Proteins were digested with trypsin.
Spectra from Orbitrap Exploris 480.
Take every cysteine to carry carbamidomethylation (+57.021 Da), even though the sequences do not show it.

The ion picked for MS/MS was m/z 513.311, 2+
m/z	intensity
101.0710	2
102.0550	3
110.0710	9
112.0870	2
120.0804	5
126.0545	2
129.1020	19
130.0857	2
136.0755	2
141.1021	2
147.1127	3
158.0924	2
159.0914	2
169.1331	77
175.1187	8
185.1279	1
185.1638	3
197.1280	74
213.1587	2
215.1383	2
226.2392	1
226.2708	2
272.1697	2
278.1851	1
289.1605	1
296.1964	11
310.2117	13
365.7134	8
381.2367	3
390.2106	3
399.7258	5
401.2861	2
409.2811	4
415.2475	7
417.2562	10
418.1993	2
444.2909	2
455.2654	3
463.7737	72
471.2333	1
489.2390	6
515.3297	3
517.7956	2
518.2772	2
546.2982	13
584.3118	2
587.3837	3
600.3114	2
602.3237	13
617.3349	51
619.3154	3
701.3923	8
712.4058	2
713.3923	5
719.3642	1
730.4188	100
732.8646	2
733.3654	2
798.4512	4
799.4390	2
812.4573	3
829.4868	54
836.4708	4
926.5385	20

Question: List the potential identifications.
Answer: VPVLAENRK (prob. 0.99)

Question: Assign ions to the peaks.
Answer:
mz,ion
102.0550,imm E
112.0870,imm R-NH3
129.1020,y1-H2O
130.0857,y1-NH3
147.1127,y1
169.1331,a2
185.1279,int. LA
185.1638,int. VL-CO
197.1280,b2
213.1587,int. VL
278.1851,b3-H2O
296.1964,b3
310.2117,int. PVL
365.7134,y6++
409.2811,b4
415.2475,y7++
417.2562,y3
455.2654,y8-NH3++
463.7737,y8++
471.2333,int. AENR
546.2982,y4
600.3114,y5-NH3
617.3349,y5
712.4058,y6-H2O
713.3923,y6-NH3
730.4188,y6
812.4573,y7-NH3
829.4868,y7
926.5385,y8

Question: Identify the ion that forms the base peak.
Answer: Assignment for m/z 730.4188: y6, i.e. the last 6 residues (LAENRK), charge 1+.

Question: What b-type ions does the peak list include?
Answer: b2, b3 and b4.